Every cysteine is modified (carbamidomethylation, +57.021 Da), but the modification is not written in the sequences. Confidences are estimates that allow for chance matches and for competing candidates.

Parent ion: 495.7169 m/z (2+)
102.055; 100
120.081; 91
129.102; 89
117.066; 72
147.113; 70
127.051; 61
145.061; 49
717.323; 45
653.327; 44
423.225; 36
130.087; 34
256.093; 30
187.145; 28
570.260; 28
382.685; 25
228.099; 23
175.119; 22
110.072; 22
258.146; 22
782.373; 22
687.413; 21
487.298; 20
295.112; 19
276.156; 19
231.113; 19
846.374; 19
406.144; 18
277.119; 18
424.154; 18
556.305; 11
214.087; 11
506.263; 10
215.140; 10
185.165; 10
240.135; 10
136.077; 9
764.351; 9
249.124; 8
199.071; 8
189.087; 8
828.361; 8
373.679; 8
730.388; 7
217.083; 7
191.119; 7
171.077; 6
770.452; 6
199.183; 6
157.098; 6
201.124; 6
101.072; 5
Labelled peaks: imm(E) (102.055); a2 (117.066); imm(F) (120.081); b2-H2O (127.051); y1-H2O (129.102); y1-NH3 (130.087); b2 (145.061); y1 (147.113); internal-SE-CO (189.087); internal-SE-H2O (199.071); internal-SE (217.083); b3-H2O (256.093); y2-H2O (258.146); y2 (276.156); y4-NH3++ (277.119); internal-FM[Oxidation] (295.112); internal-EFM[Oxidation]-H2O (406.144); y3 (423.225); internal-EFM[Oxidation] (424.154); y4-CH4SO (506.263); y4 (570.260); y5-CH4SO (653.327); y5 (717.323); y6-CH4SO (782.373); y6-H2O (828.361); y6 (846.374)
ID: GSEFM[Oxidation]FEK (prob. 99%)
Mods: oxidation on M5 | Chemical formula: C44H63N9O15S | Monoisotopic mass: 989.4164 Da | Share of listed intensity explained: 75% | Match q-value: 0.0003 | From protein: RRP12-like protein (RRP12, Q5JTH9) | Location: 266-273 | Protein's organism: Homo sapiens | Neutral mass: 989.419 Da | Residues the ladder does not order: G1-S2

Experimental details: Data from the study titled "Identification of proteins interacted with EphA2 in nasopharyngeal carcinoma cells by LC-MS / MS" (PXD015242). Organism of origin: Homo sapiens. Conditions of this sample: strain: 5-8F nasopharyngeal carcinoma cell line; material: cell lysate; health: nasopharyngeal carcinoma; extract: anti-EphA2 co-immunoprecipitate, SDS-PAGE in-gel tryptic digest. Digestion was done with trypsin. Data were collected with HCD fragmentation on Q Exactive.